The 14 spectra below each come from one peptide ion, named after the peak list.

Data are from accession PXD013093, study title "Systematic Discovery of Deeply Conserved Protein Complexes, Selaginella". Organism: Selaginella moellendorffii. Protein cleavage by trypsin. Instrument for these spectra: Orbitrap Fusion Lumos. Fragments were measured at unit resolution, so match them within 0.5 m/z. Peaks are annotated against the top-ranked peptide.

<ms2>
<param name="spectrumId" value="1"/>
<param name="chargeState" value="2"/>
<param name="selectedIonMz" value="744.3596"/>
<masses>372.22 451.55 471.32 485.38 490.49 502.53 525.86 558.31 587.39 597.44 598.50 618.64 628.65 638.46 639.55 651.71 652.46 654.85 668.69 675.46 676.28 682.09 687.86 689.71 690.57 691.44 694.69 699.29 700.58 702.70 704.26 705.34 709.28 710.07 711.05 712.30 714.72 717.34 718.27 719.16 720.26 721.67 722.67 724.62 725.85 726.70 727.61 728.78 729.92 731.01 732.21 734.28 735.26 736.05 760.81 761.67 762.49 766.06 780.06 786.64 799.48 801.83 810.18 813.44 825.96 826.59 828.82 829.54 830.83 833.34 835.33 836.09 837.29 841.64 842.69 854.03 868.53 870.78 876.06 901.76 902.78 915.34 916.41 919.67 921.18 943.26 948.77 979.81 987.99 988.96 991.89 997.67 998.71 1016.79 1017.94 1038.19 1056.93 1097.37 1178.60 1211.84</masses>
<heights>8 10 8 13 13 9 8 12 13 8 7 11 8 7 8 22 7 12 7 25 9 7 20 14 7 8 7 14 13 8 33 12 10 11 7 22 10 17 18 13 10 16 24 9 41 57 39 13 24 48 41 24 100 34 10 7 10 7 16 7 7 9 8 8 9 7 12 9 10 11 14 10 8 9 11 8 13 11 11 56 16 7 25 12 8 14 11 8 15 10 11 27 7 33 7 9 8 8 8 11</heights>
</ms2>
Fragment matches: 901.76 = y8+, 1016.79 = y9+ +D, 558.31 = y10++ +V, 587.39 = b6+, 799.48 = b8+ +PD, 735.26 = precursor-H2O++, 902.78 = y8+ M+1, 1017.94 = y9+ M+1
Top hit: ADADVDPDAKPFAR
Conf.: 95%
Molecular formula: C64H98N18O23
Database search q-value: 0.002
Measured neutral mass: 1486.705 Da

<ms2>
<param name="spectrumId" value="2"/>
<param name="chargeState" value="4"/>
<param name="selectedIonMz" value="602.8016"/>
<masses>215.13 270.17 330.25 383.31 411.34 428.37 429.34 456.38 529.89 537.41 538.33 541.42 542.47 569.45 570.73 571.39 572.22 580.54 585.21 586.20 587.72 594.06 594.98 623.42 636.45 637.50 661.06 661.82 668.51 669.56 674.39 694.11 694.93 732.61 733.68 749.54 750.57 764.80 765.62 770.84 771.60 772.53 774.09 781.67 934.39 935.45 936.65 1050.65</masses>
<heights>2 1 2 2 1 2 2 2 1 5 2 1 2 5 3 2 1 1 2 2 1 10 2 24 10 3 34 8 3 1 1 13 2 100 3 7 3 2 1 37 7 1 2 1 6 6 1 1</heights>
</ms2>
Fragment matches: 623.42 = y16+++, 661.06 = y17+++ +L, 694.11 = y18+++ +V, 770.84 = y20+++ +DD, 215.13 = b2+ +VD, 330.25 = b3+ +D
Top hit: VDDVLPAHEEIKEEESIEQAK
Conf.: 90%
Molecular formula: C103H166N26O40
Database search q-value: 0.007
Measured neutral mass: 2407.177 Da

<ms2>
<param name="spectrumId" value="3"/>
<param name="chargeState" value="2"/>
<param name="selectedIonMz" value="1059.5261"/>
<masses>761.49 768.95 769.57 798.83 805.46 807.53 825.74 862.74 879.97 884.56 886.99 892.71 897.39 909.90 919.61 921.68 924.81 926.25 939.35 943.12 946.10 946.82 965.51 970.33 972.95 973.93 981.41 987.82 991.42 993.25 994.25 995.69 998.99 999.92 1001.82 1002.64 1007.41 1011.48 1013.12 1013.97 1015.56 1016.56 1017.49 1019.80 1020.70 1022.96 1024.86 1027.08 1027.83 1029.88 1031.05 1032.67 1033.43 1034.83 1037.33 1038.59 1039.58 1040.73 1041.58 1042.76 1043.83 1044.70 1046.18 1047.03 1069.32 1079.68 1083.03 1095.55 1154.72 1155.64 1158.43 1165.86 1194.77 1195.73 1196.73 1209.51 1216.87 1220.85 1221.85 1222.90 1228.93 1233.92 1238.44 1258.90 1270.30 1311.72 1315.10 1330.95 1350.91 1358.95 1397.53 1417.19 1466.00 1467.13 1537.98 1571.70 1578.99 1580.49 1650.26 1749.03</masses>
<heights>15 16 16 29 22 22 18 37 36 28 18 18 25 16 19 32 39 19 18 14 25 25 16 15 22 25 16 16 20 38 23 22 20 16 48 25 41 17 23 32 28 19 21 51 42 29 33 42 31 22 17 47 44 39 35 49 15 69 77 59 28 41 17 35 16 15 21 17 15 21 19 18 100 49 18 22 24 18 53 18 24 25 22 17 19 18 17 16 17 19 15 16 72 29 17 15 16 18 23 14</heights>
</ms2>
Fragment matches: 1194.77 = y11+, 1578.99 = y15+, 1749.03 = y17+ +VA, 825.74 = b10+, 1079.68 = y10-H2O+, 807.53 = b10-H2O+, 924.81 = b11+ or y18++, 1466.00 = y14+ or b17+, 1195.73 = y11+ M+1
Top hit: VGGGVVALGDVPQDGGSDSLYR
Conf.: 90%
Molecular formula: C90H144N26O33
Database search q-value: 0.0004
Taxon: Selaginella moellendorffii
Measured neutral mass: 2117.038 Da

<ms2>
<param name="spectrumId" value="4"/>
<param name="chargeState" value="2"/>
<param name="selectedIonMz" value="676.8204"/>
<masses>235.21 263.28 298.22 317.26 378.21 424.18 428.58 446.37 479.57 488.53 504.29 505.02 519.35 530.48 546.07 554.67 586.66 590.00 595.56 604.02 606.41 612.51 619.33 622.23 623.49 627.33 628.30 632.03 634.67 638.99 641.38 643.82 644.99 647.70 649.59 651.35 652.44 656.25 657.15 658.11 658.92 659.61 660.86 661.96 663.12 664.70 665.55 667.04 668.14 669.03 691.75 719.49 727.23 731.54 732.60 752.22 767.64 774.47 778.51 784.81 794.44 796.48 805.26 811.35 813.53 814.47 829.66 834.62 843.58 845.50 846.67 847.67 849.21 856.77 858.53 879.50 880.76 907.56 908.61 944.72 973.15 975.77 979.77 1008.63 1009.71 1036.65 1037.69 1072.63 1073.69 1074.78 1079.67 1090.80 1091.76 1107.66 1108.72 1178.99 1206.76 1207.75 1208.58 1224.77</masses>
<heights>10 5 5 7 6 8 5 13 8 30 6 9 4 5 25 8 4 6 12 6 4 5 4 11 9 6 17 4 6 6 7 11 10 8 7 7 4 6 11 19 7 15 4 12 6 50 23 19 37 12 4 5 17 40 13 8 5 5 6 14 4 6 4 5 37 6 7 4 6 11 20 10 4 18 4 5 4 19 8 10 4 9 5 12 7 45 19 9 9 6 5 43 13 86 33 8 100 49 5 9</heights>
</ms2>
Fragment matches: 446.37 = y4+, 731.54 = y6+ +RE, 846.67 = y7+ +D, 975.77 = y8+ +E, 488.53 = y8++, 1090.80 = y9+ +D, 546.07 = y9++, 263.28 = b2+ +YV, 778.51 = b6+, 907.56 = b7+ +E, 1036.65 = b8+ +E, 1107.66 = b9+ +A, 1206.76 = b10+ +V, 829.66 = y7-NH3+, 1073.69 = y9-NH3+, 235.21 = a2+, 1008.63 = a8+, 1079.67 = a9+, 668.14 = precursor-H2O++, 732.60 = y6+ M+1, 847.67 = y7+ M+1, 908.61 = b7+ M+1, 1037.69 = b8+ M+1, 1074.78 = y9-NH3+ M+1, 1091.76 = y9+ M+1, 1108.72 = b9+ M+1, 1207.75 = b10+ M+1
Top hit: YVDEDREEAVK
Conf.: 99%
Molecular formula: C57H89N15O23
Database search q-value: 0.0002
Taxon: Selaginella moellendorffii
Measured neutral mass: 1351.626 Da

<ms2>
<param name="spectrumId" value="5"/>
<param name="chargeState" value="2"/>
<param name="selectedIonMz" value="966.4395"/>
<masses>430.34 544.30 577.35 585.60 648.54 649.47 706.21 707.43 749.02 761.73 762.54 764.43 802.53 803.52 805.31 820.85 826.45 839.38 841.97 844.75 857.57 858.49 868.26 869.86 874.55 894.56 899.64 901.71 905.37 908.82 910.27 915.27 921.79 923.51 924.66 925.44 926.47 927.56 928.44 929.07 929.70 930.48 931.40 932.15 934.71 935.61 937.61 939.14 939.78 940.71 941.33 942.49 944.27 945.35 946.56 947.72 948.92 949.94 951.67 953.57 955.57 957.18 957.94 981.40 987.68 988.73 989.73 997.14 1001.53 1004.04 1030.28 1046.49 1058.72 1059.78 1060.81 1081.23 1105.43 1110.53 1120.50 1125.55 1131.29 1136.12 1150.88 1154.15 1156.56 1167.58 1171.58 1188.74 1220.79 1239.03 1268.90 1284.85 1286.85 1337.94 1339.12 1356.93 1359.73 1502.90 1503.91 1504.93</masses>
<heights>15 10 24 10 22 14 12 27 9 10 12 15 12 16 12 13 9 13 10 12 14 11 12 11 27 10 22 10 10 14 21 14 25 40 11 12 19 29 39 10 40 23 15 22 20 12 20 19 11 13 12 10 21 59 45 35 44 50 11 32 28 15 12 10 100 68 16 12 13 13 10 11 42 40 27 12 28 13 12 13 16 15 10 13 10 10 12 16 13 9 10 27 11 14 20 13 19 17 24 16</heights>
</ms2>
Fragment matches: 430.34 = y4+, 577.35 = y5+ +M[Oxidation], 648.54 = y6+ +A, 761.73 = y7+ +I, 987.68 = y9+ +PE, 1058.72 = y10+ +A, 910.27 = y17++, 874.55 = b8+, 945.35 = b9+ +A, 1171.58 = b11+ +PE, 1502.90 = b14+ +IAM[Oxidation], 857.57 = b8-NH3+, 927.56 = b9-H2O+, 1284.85 = b12+ or y12-NH3+, 988.73 = y9+ M+1
Top hit: ITDEDGNEAPEIAM[Oxidation]PTGR
Conf.: 90%
Molecular formula: C78H126N22O33S
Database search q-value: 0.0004
Measured neutral mass: 1930.864 Da

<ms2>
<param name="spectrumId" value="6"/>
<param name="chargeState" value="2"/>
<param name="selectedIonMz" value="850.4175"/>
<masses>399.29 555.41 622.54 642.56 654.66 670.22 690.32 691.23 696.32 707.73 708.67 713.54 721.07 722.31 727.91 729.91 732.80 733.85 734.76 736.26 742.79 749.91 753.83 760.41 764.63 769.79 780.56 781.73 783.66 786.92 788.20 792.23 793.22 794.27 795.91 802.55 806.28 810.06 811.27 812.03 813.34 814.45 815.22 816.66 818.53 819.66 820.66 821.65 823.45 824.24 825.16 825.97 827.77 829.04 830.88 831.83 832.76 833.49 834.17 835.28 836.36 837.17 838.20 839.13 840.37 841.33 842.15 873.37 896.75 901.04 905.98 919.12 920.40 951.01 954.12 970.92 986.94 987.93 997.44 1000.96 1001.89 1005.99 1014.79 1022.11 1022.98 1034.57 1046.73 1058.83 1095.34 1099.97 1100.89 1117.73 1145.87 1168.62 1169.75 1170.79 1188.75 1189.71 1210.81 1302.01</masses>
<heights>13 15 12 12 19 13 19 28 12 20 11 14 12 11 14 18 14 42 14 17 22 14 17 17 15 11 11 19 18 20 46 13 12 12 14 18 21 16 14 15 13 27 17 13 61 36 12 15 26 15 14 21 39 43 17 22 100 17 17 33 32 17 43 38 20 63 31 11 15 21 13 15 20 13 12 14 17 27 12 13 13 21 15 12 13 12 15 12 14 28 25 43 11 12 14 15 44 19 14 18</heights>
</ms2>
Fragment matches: 555.41 = y5+, 642.56 = y6+ +S, 713.54 = y7+ +A, 1046.73 = y10+ +DM[Oxidation]A, 1117.73 = y11+ +A, 1188.75 = y12+ +A, 399.29 = b4+, 654.66 = b7+ +LAA, 1058.83 = b11+, 1145.87 = b12+ +S, 841.33 = precursor-H2O++, 1189.71 = y12+ M+1
Top hit: DGILLAADM[Oxidation]AASYGSTK
Conf.: 99%
Molecular formula: C72H118N18O27S
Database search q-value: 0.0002
Measured neutral mass: 1698.820 Da

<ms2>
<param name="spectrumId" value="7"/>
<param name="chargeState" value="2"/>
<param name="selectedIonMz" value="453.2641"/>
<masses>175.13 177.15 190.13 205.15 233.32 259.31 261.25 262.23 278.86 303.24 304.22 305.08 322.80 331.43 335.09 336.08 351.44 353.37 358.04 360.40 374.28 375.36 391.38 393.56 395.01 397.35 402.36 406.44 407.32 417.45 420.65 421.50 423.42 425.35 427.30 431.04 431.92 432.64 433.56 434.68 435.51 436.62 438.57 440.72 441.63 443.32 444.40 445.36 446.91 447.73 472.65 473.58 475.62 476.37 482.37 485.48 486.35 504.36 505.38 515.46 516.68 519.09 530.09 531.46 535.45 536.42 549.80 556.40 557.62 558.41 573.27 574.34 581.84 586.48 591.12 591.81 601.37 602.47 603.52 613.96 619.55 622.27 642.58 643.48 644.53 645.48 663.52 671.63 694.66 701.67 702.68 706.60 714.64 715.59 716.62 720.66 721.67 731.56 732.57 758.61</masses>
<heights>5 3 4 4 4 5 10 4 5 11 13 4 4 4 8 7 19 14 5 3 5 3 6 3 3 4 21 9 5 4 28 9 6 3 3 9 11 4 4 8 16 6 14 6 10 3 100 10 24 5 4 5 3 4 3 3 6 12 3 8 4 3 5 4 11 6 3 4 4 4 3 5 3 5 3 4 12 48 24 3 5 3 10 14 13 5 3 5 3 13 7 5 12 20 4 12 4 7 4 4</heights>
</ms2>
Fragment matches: 175.13 = y1+ +R, 303.24 = y2+ +Q, 402.36 = y3+ +V, 515.46 = y4+ +L, 602.47 = y5+ +S, 351.44 = y6++ +V, 205.15 = b2+ +GF, 304.22 = b3+ +V, 391.38 = b4+ +S, 504.36 = b5+ +L, 731.56 = b7+ +VQ, 486.35 = b5-H2O+, 177.15 = a2+, 444.40 = precursor-H2O++, 505.38 = b5+ M+1
Top hit: GFVSLVQR
Conf.: 99%
Molecular formula: C41H68N12O11
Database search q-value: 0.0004
Measured neutral mass: 904.514 Da

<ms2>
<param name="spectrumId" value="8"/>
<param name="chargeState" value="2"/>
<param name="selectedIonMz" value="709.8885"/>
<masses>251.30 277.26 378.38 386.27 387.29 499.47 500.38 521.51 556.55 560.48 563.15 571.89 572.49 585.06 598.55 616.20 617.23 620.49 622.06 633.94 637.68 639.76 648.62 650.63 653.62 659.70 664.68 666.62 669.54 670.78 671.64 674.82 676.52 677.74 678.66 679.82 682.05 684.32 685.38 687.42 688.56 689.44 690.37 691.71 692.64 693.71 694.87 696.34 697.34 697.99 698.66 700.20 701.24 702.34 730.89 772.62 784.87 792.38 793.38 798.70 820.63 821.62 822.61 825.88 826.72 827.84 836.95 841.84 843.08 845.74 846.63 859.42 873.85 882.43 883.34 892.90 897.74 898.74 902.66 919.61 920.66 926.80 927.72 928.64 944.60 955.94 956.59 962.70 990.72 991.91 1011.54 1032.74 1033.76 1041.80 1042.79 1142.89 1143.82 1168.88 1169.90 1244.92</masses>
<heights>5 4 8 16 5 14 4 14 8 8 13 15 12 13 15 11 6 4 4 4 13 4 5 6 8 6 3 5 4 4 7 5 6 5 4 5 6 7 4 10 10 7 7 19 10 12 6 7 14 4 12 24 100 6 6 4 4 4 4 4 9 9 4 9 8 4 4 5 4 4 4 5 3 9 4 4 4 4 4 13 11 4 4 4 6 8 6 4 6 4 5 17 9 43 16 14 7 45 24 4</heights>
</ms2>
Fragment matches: 560.48 = y5+, 944.60 = y9+, 1041.80 = y10+ +P, 521.51 = y10++, 571.89 = y11++ +T, 653.62 = y12++ +Y, 277.26 = b2+ +IY, 859.42 = b8+, 701.24 = precursor-H2O++, 1042.79 = y10+ M+1
Top hit: IYTPVDAVSQAVR
Conf.: 99%
Molecular formula: C63H103N17O20
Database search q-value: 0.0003
Measured neutral mass: 1417.762 Da

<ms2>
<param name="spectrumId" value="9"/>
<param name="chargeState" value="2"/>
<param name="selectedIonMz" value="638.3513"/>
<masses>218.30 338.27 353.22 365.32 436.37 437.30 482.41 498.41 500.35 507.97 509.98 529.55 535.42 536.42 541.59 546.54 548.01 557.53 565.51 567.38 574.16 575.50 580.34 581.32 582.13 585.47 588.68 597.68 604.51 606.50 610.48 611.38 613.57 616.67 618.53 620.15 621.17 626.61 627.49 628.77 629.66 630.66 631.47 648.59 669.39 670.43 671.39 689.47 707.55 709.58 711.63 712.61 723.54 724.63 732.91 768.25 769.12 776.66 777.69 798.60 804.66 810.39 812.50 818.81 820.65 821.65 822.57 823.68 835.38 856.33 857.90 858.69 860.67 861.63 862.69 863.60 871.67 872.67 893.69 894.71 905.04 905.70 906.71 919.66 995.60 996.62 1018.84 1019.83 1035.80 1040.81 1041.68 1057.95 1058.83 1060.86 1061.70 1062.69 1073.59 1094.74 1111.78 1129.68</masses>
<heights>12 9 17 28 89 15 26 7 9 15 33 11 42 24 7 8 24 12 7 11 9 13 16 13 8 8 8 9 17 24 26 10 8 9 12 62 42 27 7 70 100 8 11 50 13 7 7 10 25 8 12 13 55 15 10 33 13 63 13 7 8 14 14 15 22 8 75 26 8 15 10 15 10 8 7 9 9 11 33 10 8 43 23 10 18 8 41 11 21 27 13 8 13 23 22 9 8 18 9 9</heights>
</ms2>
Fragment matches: 218.30 = y2+ +AK, 365.32 = y3+ +F, 436.37 = y4+ +A, 535.42 = y5+ +V, 648.59 = y6+ +L, 776.66 = y7+ +Q, 905.70 = y8+ +E, 1018.84 = y9+ +L, 509.98 = y9++, 574.16 = y10++ +Q, 500.35 = b4+, 1058.83 = b9+, 1129.68 = b10+ +A, 353.22 = b3-H2O+, 482.41 = b4-H2O+, 610.48 = b5-H2O+, 723.54 = b6-H2O+, 822.57 = b7-H2O+, 893.69 = b8-H2O+, 1111.78 = b10-H2O+, 629.66 = precursor-H2O++, 437.30 = y4+ M+1, 611.38 = b5-H2O+ M+1, 724.63 = b6-H2O+ M+1, 777.69 = y7+ M+1, 823.68 = b7-H2O+ M+1, 894.71 = b8-H2O+ M+1, 906.71 = y8+ M+1, 1019.83 = y9+ M+1
Top hit: EQLEQLVAFAK
Conf.: 99%
Molecular formula: C58H94N14O18
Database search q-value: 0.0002
Measured neutral mass: 1274.688 Da

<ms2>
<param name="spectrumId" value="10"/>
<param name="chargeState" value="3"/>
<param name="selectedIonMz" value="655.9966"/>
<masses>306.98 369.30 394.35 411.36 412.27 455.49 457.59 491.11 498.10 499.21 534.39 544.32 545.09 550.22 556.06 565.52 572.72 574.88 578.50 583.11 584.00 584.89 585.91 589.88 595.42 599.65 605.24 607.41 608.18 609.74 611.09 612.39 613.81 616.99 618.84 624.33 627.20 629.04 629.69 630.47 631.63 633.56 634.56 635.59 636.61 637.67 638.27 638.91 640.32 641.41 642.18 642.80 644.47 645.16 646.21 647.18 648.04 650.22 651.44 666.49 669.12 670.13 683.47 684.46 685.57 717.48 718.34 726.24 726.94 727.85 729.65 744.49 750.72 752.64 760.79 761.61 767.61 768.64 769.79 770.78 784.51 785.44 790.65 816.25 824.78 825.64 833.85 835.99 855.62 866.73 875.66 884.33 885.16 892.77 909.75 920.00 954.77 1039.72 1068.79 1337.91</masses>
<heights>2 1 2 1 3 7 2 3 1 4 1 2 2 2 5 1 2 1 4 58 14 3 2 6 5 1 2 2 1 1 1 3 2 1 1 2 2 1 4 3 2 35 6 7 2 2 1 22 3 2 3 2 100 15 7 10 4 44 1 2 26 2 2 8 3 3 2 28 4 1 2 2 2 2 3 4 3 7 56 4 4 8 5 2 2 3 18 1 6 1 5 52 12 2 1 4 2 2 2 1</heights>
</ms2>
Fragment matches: 612.39 = y5+, 583.11 = y11++, 633.56 = y12++ +T, 726.24 = y14++ +NA, 769.79 = y15++ +S, 833.85 = y16++ +Q, 884.33 = y17++ +T, 412.27 = b4-NH3+, 499.21 = b5-NH3+, 684.46 = b7-NH3+, 785.44 = b8-NH3+, 669.12 = y13++ or b14-H2O++, 650.22 = precursor-H2O+++, 685.57 = b7-NH3+ M+1
Top hit: QATQSNATPSAPAESRPPR
Conf.: 99%
Molecular formula: C80H132N28O30
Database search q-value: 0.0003
Taxon: Selaginella moellendorffii
Measured neutral mass: 1964.968 Da

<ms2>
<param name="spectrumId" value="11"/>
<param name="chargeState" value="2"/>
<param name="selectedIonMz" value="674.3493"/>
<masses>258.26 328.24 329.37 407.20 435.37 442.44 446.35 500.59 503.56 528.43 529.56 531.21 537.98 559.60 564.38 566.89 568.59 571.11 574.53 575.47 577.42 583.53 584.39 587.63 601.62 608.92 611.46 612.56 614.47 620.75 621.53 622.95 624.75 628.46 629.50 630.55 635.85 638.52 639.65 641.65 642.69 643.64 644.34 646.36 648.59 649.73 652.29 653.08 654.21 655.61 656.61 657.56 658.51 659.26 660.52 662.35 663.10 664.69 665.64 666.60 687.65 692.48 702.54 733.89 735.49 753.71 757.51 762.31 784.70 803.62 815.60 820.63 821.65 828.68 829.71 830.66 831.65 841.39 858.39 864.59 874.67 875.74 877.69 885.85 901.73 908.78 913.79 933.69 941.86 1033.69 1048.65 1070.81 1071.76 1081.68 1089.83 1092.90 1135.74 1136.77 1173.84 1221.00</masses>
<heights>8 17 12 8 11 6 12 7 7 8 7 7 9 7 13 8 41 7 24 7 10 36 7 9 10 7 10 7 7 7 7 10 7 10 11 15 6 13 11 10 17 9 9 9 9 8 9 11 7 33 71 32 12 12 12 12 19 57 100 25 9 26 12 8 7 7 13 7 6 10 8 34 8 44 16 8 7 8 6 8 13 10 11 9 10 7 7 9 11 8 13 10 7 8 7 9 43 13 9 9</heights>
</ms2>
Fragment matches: 435.37 = y3+ +IM[Oxidation]R, 564.38 = y4+ +E, 692.48 = y5+ +Q, 820.63 = y6+ +Q, 933.69 = y7+ +L, 1048.65 = y8+ +D, 1135.74 = y9+ +S, 568.59 = y9++, 528.43 = b5+, 656.61 = b6+ +Q, 784.70 = b7+ +Q, 913.79 = b8+ +E, 1173.84 = b10+ +IM[Oxidation], 638.52 = b6-H2O+, 665.64 = precursor-H2O++, 657.56 = b6+ M+1, 821.65 = y6+ M+1, 1136.77 = y9+ M+1
Top hit: LVSDLQQEIM[Oxidation]R
Conf.: 99%
Molecular formula: C56H98N16O20S
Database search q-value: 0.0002
Measured neutral mass: 1346.684 Da

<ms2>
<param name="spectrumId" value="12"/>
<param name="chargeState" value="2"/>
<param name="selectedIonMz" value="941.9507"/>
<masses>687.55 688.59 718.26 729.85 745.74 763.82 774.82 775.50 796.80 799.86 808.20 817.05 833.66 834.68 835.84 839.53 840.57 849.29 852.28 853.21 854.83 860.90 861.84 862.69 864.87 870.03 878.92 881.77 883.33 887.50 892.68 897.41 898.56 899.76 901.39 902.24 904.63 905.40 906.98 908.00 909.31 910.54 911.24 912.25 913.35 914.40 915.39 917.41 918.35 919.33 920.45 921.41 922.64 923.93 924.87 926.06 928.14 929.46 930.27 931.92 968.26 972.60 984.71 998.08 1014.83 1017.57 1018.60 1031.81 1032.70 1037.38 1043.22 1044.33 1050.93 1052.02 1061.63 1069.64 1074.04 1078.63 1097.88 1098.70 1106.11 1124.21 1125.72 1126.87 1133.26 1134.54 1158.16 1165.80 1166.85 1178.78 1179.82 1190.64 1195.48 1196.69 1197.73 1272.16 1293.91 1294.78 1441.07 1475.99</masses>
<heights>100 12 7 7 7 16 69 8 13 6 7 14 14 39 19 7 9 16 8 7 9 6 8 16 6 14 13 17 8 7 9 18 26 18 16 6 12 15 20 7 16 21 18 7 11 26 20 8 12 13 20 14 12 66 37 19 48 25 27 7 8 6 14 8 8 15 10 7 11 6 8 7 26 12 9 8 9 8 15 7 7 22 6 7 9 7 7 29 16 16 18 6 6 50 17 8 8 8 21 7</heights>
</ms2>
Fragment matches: 687.55 = y7+, 834.68 = y8+ +F, 1165.80 = y11+ +DSE, 849.29 = y15++, 833.66 = b7+, 1196.69 = b10+ +SEF, 1178.78 = b10-H2O+, 1475.99 = b13-H2O+, 1032.70 = y10-H2O+ or b9-NH3+, 1293.91 = y12+ or b11+, 688.59 = y7+ M+1, 835.84 = y8+ M+1, 1166.85 = y11+ M+1, 1197.73 = b10+ M+1
Top hit: VSQQFQDSEFPSLSGAR
Conf.: 99%
Molecular formula: C81H123N23O29
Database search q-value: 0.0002
Measured neutral mass: 1881.887 Da

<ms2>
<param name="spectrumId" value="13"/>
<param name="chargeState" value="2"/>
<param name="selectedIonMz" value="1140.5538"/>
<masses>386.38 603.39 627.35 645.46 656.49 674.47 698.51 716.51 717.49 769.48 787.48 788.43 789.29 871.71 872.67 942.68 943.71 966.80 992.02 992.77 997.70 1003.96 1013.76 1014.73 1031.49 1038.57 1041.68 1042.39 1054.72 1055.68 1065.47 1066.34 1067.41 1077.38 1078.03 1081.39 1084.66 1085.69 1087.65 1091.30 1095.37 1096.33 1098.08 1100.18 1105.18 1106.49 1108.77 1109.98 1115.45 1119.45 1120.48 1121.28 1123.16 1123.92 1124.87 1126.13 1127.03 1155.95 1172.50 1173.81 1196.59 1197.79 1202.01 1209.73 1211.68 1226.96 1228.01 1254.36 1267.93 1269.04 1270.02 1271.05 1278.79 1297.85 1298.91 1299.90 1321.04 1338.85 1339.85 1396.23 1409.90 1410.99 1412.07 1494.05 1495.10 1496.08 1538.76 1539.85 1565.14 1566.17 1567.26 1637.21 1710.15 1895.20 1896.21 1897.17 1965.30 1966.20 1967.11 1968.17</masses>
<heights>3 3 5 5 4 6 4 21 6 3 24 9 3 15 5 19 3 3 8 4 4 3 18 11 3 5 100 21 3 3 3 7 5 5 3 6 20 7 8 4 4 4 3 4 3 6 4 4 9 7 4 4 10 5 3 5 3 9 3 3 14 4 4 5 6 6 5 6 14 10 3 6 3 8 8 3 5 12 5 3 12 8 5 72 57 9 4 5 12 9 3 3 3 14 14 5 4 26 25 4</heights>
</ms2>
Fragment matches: 386.38 = y4+, 871.71 = y8+, 942.68 = y9+ +A, 1013.76 = y10+ +A, 1084.66 = y11+ +A, 1155.95 = y12+ +A, 1226.96 = y13+ +A, 1297.85 = y14+ +A, 1494.05 = y16+ +PV, 1565.14 = y17+ +A, 645.46 = b6+, 716.51 = b7+ +A, 787.48 = b8+ +A, 1054.72 = b11+ +PVA, 1196.59 = b13+ +AA, 1267.93 = b14+ +A, 1338.85 = b15+ +A, 1409.90 = b16+ +A, 1895.20 = b20+, 1966.20 = b21+ +A, 627.35 = b6-H2O+, 698.51 = b7-H2O+, 769.48 = b8-H2O+, 717.49 = b7+ M+1, 788.43 = b8+ M+1, 872.67 = y8+ M+1, 943.71 = y9+ M+1, 1014.73 = y10+ M+1, 1085.69 = y11+ M+1, 1197.79 = b13+ M+1, 1228.01 = y13+ M+1, 1269.04 = b14+ M+1, 1298.91 = y14+ M+1, 1339.85 = b15+ M+1, 1410.99 = b16+ M+1, 1495.10 = y16+ M+1, 1566.17 = y17+ M+1, 1896.21 = b20+ M+1, 1967.11 = b21+ M+1
Top hit: [Acetyl]-ATEEGDAAPVAAAAAAEENLAPAK
Conf.: 99%
Molecular formula: C96H154N26O38
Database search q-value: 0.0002
Measured neutral mass: 2279.093 Da

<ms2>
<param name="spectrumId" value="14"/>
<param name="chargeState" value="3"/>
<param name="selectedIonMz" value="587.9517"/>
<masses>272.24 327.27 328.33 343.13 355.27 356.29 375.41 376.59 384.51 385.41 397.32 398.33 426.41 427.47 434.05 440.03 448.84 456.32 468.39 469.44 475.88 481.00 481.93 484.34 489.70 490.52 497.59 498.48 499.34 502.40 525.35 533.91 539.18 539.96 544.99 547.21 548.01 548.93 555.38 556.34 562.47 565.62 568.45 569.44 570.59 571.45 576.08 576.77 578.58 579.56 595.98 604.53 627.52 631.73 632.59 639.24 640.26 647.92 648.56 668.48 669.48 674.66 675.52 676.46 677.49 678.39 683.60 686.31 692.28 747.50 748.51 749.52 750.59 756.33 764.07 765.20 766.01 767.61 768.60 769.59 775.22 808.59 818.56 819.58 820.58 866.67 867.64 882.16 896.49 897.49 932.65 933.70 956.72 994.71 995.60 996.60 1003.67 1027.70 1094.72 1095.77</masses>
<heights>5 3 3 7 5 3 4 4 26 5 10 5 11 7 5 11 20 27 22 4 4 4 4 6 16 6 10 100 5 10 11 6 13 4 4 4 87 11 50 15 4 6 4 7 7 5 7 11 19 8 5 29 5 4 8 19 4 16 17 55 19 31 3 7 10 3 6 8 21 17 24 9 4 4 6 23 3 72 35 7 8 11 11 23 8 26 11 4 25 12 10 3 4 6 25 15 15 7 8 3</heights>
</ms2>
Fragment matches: 397.32 = y3+ +YSK, 468.39 = y4+ +A, 555.38 = y5+ +S, 668.48 = y6+ +L, 767.61 = y7+ +V, 384.51 = y7++, 866.67 = y8+ +V, 434.05 = y8++, 994.71 = y9+ +Q, 562.47 = y10++ +E, 525.35 = b5+, 896.49 = b8+ +NEQ, 448.84 = b8++, 995.60 = b9+ +V, 1094.72 = b10+ +V, 548.01 = b10++, 604.53 = b11++ +L, 647.92 = b12++ +S, 683.60 = b13++ +A, 765.20 = b14++ +Y, 808.59 = b15++ +S, 440.03 = b8-H2O++, 674.66 = b13-H2O++, 469.44 = y4+ M+1, 556.34 = y5+ M+1, 669.48 = y6+ M+1, 768.60 = y7+ M+1, 867.64 = y8+ M+1, 897.49 = b8+ M+1, 996.60 = b9+ M+1, 1095.77 = b10+ M+1
Top hit: HGNSENEQVVLSAYSK
Conf.: 99%
Molecular formula: C74H116N22O28
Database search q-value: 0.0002
Measured neutral mass: 1760.833 Da